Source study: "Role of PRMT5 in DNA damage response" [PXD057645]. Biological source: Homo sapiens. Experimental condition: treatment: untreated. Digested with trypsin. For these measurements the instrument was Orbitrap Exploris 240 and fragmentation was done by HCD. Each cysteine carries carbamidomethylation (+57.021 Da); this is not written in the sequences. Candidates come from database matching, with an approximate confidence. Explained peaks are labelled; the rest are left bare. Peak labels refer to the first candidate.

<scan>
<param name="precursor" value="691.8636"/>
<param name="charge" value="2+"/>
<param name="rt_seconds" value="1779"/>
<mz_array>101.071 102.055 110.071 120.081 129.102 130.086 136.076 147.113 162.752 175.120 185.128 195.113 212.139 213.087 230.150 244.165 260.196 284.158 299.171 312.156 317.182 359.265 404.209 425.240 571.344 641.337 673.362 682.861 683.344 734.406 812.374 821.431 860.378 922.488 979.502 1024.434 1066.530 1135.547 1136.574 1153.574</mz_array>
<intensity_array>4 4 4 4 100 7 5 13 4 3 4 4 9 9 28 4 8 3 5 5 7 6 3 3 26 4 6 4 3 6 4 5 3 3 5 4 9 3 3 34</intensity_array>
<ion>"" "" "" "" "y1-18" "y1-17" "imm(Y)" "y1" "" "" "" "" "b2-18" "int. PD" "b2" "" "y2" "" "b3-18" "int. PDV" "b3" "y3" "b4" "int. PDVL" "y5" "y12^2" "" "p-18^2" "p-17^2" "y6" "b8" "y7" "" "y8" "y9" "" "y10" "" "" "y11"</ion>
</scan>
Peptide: TKSSGTSYPDVLK - confident, 99%
Modifications: none
Theoretical neutral mass: 1381.7089 Da
Explained intensity: 85%
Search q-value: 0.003
From protein: Serine protease 1 (PRSS1, P00760)
Location: 147-159
Species: Bos taurus
Measured neutral mass: 1381.713 Da
Order not fixed by the main ion series: P9-D10